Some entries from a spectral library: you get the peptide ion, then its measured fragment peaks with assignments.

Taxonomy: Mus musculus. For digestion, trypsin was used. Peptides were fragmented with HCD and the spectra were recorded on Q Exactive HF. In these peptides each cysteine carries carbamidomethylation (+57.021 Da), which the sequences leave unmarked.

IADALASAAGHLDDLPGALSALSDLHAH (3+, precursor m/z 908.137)
m/z=950.473, I=100.0 <y9> / m/z=1434.726, I=96.7 <b15> / m/z=1288.668, I=61.5 <y13> / m/z=1321.643, I=58.2 <b14> / m/z=226.119, I=56.9 <internal-PGA>
m/z=305.056, I=51.2 / m/z=863.437, I=49.1 <y8> / m/z=371.193, I=48.2 <b4> / m/z=679.318, I=47.8 <y6> / m/z=792.401, I=44.3 <y7>
m/z=300.156, I=39.6 <b3> / m/z=1063.557, I=37.0 <y10> / m/z=795.402, I=36.5 / m/z=645.341, I=32.9 <y13 2+ isotope> / m/z=477.257, I=31.2 <y4>
m/z=1120.568, I=31.2 <y23 2+ isotope> / m/z=364.174, I=28.9 <y3> / m/z=185.129, I=27.9 <b2> / m/z=717.483, I=26.8 / m/z=209.104, I=25.7 <y2-H2O>
m/z=155.082, I=25.3 <internal-PG> / m/z=1180.569, I=24.9 / m/z=169.097, I=24.9 / m/z=847.855, I=24.8 / m/z=156.077, I=23.8 <y1>
m/z=903.891, I=23.7 / m/z=258.109, I=22.0 <internal-ADA> / m/z=592.285, I=21.9 <y5> / m/z=644.837, I=21.7 <y13 2+> / m/z=284.125, I=20.9
m/z=880.428, I=20.8 / m/z=157.134, I=20.7 <a2> / m/z=442.230, I=19.9 / m/z=1177.105, I=19.7 / m/z=260.107, I=18.9
m/z=227.115, I=18.3 <y2> / m/z=311.209, I=18.2 / m/z=637.332, I=17.9 / m/z=343.198, I=17.7 <a4> / m/z=1085.042, I=17.6 <y22 2+ isotope>
m/z=1191.613, I=17.5 <y12> / m/z=838.370, I=17.3 / m/z=1250.600, I=17.3 / m/z=339.203, I=16.8 <internal-LPGA> / m/z=661.322, I=16.5 <b14 2+>
m/z=1120.065, I=15.8 <y23 2+> / m/z=147.113, I=15.7 / m/z=1279.641, I=15.4 / m/z=1133.601, I=15.0 / m/z=1411.598, I=14.2
m/z=830.423, I=13.5 <b18 2+> / m/z=524.247, I=13.5 / m/z=899.443, I=13.2 / m/z=1105.528, I=13.1 / m/z=307.144, I=12.6
m/z=1112.548, I=12.3 / m/z=484.277, I=12.2 <b5> / m/z=738.364, I=12.2 / m/z=1270.644, I=11.6 / m/z=456.284, I=11.5 <a5>
m/z=539.281, I=11.4 / m/z=248.161, I=11.4 / m/z=397.208, I=11.2 / m/z=1589.801, I=11.1 / m/z=537.215, I=10.9
m/z=722.350, I=10.7 / m/z=1176.571, I=10.5 / m/z=708.371, I=10.5 / m/z=1660.851, I=10.5 <b18 isotope> / m/z=1455.650, I=10.5
m/z=705.805, I=10.5 / m/z=555.316, I=10.4 <b6> / m/z=847.354, I=10.4 / m/z=1212.622, I=10.3 / m/z=1041.526, I=10.3
m/z=262.118, I=10.1 / m/z=141.102, I=9.9 / m/z=198.124, I=9.8 / m/z=652.314, I=9.7 <b14-H2O 2+> / m/z=1127.541, I=9.3
m/z=1084.541, I=9.3 <y22 2+> / m/z=1659.834, I=9.2 <b18> / m/z=426.235, I=9.1 <internal-PGALS> / m/z=695.366, I=9.1 / m/z=701.377, I=9.0 <y14 2+>
m/z=923.465, I=8.7 / m/z=1410.596, I=8.7 / m/z=374.150, I=8.7 / m/z=414.238, I=8.7 / m/z=201.124, I=8.6 <internal-LS>
m/z=297.118, I=8.5 / m/z=349.152, I=8.4 / m/z=366.176, I=8.4 <internal-HLD> / m/z=845.421, I=8.4 <y8-H2O> / m/z=331.141, I=8.3
m/z=1207.607, I=8.1 / m/z=932.455, I=8.1 <y9-H2O> / m/z=778.351, I=8.1 / m/z=1066.526, I=8.0 / m/z=898.948, I=7.9
Est. probability: 99%

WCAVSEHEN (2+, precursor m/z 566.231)
m/z=159.092, I=100.0 <immonium W> / m/z=785.342, I=45.7 <y7> / m/z=615.237, I=39.9 <y5> / m/z=170.060, I=39.7 / m/z=208.000, I=38.3
m/z=399.163, I=36.2 <y3> / m/z=945.373, I=26.0 <y8> / m/z=208.013, I=21.9 / m/z=347.117, I=21.6 <b2> / m/z=714.306, I=21.6 <y6>
m/z=653.290, I=19.0 / m/z=319.122, I=17.6 <a2> / m/z=204.113, I=17.5 / m/z=267.109, I=16.6 <internal-EH> / m/z=483.183, I=16.0 <internal-SEHE>
m/z=302.096, I=15.2 / m/z=327.145, I=13.1 / m/z=524.246, I=12.1 / m/z=247.090, I=11.6 / m/z=354.141, I=10.2 <internal-SEH>
m/z=310.119, I=9.9 / m/z=384.102, I=9.7 / m/z=418.154, I=9.6 <b3> / m/z=244.092, I=9.5 <y2-H2O> / m/z=928.347, I=8.8 <y8-NH3>
m/z=582.252, I=8.5 / m/z=528.205, I=8.5 <y4> / m/z=813.318, I=8.3 / m/z=187.087, I=8.3 / m/z=228.114, I=8.2
m/z=684.279, I=8.0 / m/z=330.090, I=8.0 / m/z=305.065, I=7.7 / m/z=768.320, I=6.4 <y7-NH3> / m/z=156.081, I=6.2
m/z=178.054, I=6.1 / m/z=239.082, I=5.7 / m/z=496.251, I=5.7 / m/z=249.099, I=5.6 <internal-EH-H2O> / m/z=832.412, I=5.6
m/z=227.066, I=5.5 / m/z=598.213, I=5.1 <y5-NH3> / m/z=453.209, I=5.1 <internal-VSEH> / m/z=273.120, I=4.6 / m/z=767.330, I=4.5 <y7-H2O>
m/z=266.161, I=4.2 / m/z=597.227, I=4.1 <y5-H2O> / m/z=208.020, I=4.1 / m/z=356.106, I=4.0 / m/z=401.129, I=4.0
m/z=396.151, I=3.9 <internal-EHE> / m/z=886.438, I=3.8 / m/z=284.172, I=3.8 / m/z=282.124, I=3.8 / m/z=336.131, I=3.6 <internal-SEH-H2O>
m/z=696.294, I=3.5 <y6-H2O> / m/z=1000.382, I=3.5 / m/z=331.144, I=3.3 <internal-CAV> / m/z=510.194, I=3.3 <y4-H2O> / m/z=382.136, I=3.2 <y3-NH3>
m/z=256.107, I=3.2 / m/z=232.075, I=3.2 <internal-CA> / m/z=625.297, I=3.1 / m/z=557.717, I=3.1 <precursor-NH3 2+> / m/z=147.113, I=3.1
m/z=262.103, I=3.1 <y2> / m/z=257.075, I=2.9 / m/z=213.033, I=2.9 / m/z=210.026, I=2.8 / m/z=204.081, I=2.8 <internal-CA-CO>
m/z=243.058, I=2.7 / m/z=656.284, I=2.7 / m/z=672.383, I=2.6 / m/z=427.167, I=2.6 / m/z=927.366, I=2.6 <y8-H2O>
m/z=170.068, I=2.4 / m/z=971.438, I=2.3 / m/z=815.392, I=2.3 / m/z=796.292, I=2.3 / m/z=511.181, I=2.1 <y4-NH3>
m/z=354.117, I=2.1 / m/z=239.114, I=2.1 <internal-EH-CO> / m/z=425.214, I=2.1 / m/z=240.048, I=2.1 / m/z=554.259, I=2.0
m/z=183.092, I=2.0 / m/z=226.082, I=2.0 / m/z=911.320, I=1.9 / m/z=525.316, I=1.8 / m/z=244.079, I=1.8
m/z=506.239, I=1.8 / m/z=403.218, I=1.8 / m/z=549.207, I=1.8 / m/z=363.144, I=1.8 / m/z=698.258, I=1.8
m/z=221.104, I=1.7 / m/z=491.690, I=1.7 / m/z=162.077, I=1.7 / m/z=455.188, I=1.7 / m/z=274.102, I=1.7
Est. probability: 99%

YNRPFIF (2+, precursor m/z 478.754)
m/z=678.336, I=100.0 <b5> / m/z=763.426, I=67.6 <a6> / m/z=166.087, I=67.4 <y1> / m/z=496.835, I=64.9 / m/z=495.835, I=64.0
m/z=650.342, I=45.5 <a5> / m/z=559.346, I=35.2 / m/z=325.675, I=31.2 / m/z=791.421, I=30.9 <b6> / m/z=143.118, I=29.0
m/z=499.299, I=25.2 / m/z=434.216, I=22.3 <b3> / m/z=147.113, I=21.3 / m/z=382.216, I=20.7 / m/z=528.221, I=20.5
m/z=683.421, I=19.6 / m/z=793.437, I=18.0 <y6> / m/z=305.067, I=16.1 / m/z=249.069, I=15.1 / m/z=314.171, I=13.8
m/z=785.398, I=13.5 / m/z=378.206, I=12.5 / m/z=509.247, I=10.7 / m/z=644.265, I=10.6 / m/z=533.706, I=10.4
m/z=345.159, I=9.9 / m/z=246.182, I=9.7 / m/z=715.025, I=9.0 / m/z=279.171, I=8.8 <y2> / m/z=245.128, I=8.7
m/z=652.777, I=8.7 / m/z=175.119, I=8.6 / m/z=173.129, I=8.3 / m/z=597.753, I=8.3 / m/z=471.681, I=8.3
m/z=317.161, I=8.2 / m/z=661.309, I=8.2 <b5-NH3> / m/z=202.107, I=8.0 / m/z=216.123, I=7.8 / m/z=679.396, I=7.7 <y5>
m/z=201.087, I=7.5 / m/z=171.113, I=7.4 / m/z=460.104, I=7.4 / m/z=264.100, I=7.1 / m/z=305.046, I=6.9
m/z=638.332, I=6.8 / m/z=217.134, I=6.8 / m/z=157.134, I=6.6 / m/z=622.321, I=6.6 / m/z=588.734, I=6.4
m/z=643.773, I=6.3 / m/z=417.188, I=6.2 <b3-NH3> / m/z=369.213, I=6.2 / m/z=672.311, I=6.0 / m/z=672.428, I=5.9
m/z=163.087, I=5.9 / m/z=249.160, I=5.8 / m/z=513.215, I=5.8 / m/z=488.309, I=5.7 / m/z=359.266, I=5.7
m/z=460.815, I=5.7 / m/z=373.208, I=5.5 / m/z=612.384, I=5.5 / m/z=463.167, I=5.2 / m/z=183.113, I=5.2
m/z=843.457, I=5.2 / m/z=743.467, I=5.1 / m/z=234.145, I=5.0 / m/z=407.651, I=4.9 / m/z=191.118, I=4.8
m/z=274.122, I=4.8 / m/z=229.014, I=4.6 / m/z=510.241, I=4.5 / m/z=397.209, I=4.5 / m/z=204.138, I=4.5
m/z=373.704, I=4.4 / m/z=233.092, I=4.4 / m/z=459.813, I=4.4 / m/z=715.092, I=4.4 / m/z=175.087, I=4.4
m/z=225.123, I=4.3 / m/z=600.359, I=4.3 / m/z=593.292, I=4.3 / m/z=355.067, I=4.3 / m/z=339.672, I=4.3 <b5 2+>
m/z=213.087, I=4.3 / m/z=254.150, I=4.2 / m/z=406.221, I=4.2 <a3> / m/z=635.260, I=4.1 / m/z=242.150, I=4.0
m/z=199.181, I=4.0 / m/z=158.093, I=3.9 / m/z=150.059, I=3.9 / m/z=351.178, I=3.8 / m/z=233.165, I=3.7
m/z=238.118, I=3.7 / m/z=582.747, I=3.6 / m/z=305.166, I=3.6 / m/z=439.841, I=3.5 / m/z=261.160, I=3.5 <y2-H2O>
Est. probability: 95%

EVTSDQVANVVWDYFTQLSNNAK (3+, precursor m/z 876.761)
m/z=420.311, I=100.0 / m/z=533.269, I=90.3 <y5> / m/z=208.727, I=75.1 / m/z=646.354, I=64.6 <y6> / m/z=159.092, I=60.4 <immonium W>
m/z=1022.527, I=58.0 <y9> / m/z=1043.503, I=45.8 <b10> / m/z=1486.699, I=42.8 <y12> / m/z=1300.621, I=41.4 <y11> / m/z=446.236, I=38.7 <y4>
m/z=302.114, I=35.4 <internal-WD> / m/z=201.124, I=35.2 <a2> / m/z=774.411, I=34.8 <y7> / m/z=944.433, I=28.0 <b9> / m/z=741.342, I=25.8 <b7-H2O>
m/z=312.156, I=24.0 <b3-H2O> / m/z=1026.485, I=22.7 <b10-NH3> / m/z=1025.492, I=22.4 <b10-H2O> / m/z=759.353, I=21.5 <b7> / m/z=1186.598, I=21.4 <y10 isotope>
m/z=208.715, I=20.4 / m/z=285.157, I=19.7 <internal-VAN> / m/z=401.182, I=19.3 <internal-VWD> / m/z=1185.591, I=19.2 <y10> / m/z=332.193, I=18.0 <y3>
m/z=266.173, I=18.0 / m/z=229.119, I=17.7 <b2> / m/z=1142.574, I=17.5 <b11> / m/z=815.391, I=17.2 / m/z=285.087, I=17.1
m/z=660.284, I=17.1 <b6> / m/z=757.386, I=15.2 <y7-NH3> / m/z=830.389, I=15.1 <b8> / m/z=384.224, I=14.7 <internal-VANV> / m/z=812.379, I=13.7 <b8-H2O>
m/z=525.321, I=13.0 / m/z=283.144, I=13.0 / m/z=642.274, I=12.9 <b6-H2O> / m/z=230.114, I=12.9 <internal-TQ> / m/z=531.242, I=12.7
m/z=633.191, I=12.6 / m/z=465.177, I=12.0 <internal-WDY> / m/z=1585.765, I=11.2 <y13> / m/z=186.088, I=11.1 <internal-AN> / m/z=218.150, I=10.9 <y2>
m/z=147.113, I=10.8 <y1> / m/z=514.217, I=10.6 <b5-H2O> / m/z=516.242, I=10.1 <y5-NH3> / m/z=858.433, I=10.1 <y8-NH3> / m/z=183.113, I=10.0
m/z=305.051, I=9.9 / m/z=927.416, I=9.7 / m/z=432.173, I=9.6 <internal-TSDQ> / m/z=472.721, I=9.6 / m/z=540.286, I=9.1
m/z=1469.684, I=9.0 <y12-NH3> / m/z=399.189, I=8.9 <b4-H2O> / m/z=429.210, I=8.6 <y4-NH3> / m/z=1005.507, I=8.6 <y9-NH3> / m/z=914.461, I=8.4
m/z=797.377, I=8.3 / m/z=522.254, I=8.2 / m/z=798.365, I=8.1 / m/z=500.250, I=8.1 <internal-VVWD> / m/z=1468.683, I=8.0 <y12-H2O>
m/z=496.204, I=7.8 / m/z=394.177, I=7.7 <internal-YFT-H2O> / m/z=211.108, I=7.6 <b2-H2O> / m/z=288.155, I=7.4 <internal-VTS> / m/z=385.240, I=7.3
m/z=479.262, I=7.1 / m/z=714.343, I=7.1 / m/z=1283.599, I=6.9 <y11-NH3> / m/z=1124.560, I=6.9 <b11-H2O> / m/z=226.181, I=6.9
m/z=1008.464, I=6.8 / m/z=214.118, I=6.8 <internal-NV> / m/z=403.249, I=6.8 / m/z=501.230, I=6.8 / m/z=244.093, I=6.7 <internal-DQ>
m/z=331.126, I=6.7 <internal-SDQ> / m/z=421.258, I=6.7 / m/z=313.187, I=6.3 <internal-NVV> / m/z=430.194, I=6.2 <internal-SDQV> / m/z=1004.521, I=6.2 <y9-H2O>
m/z=1282.606, I=6.0 <y11-H2O> / m/z=816.382, I=6.0 / m/z=330.167, I=5.9 <b3> / m/z=381.177, I=5.9 / m/z=315.168, I=5.8 <y3-NH3>
m/z=316.125, I=5.6 <internal-SNN> / m/z=547.300, I=5.6 / m/z=251.103, I=5.5 / m/z=926.428, I=5.4 <b9-H2O> / m/z=412.185, I=5.3 <internal-YFT>
m/z=946.426, I=5.3 / m/z=629.327, I=5.2 <y6-NH3> / m/z=186.124, I=5.1 <internal-NV-CO> / m/z=1167.585, I=5.1 <y10-H2O> / m/z=415.700, I=5.0
Est. probability: 99%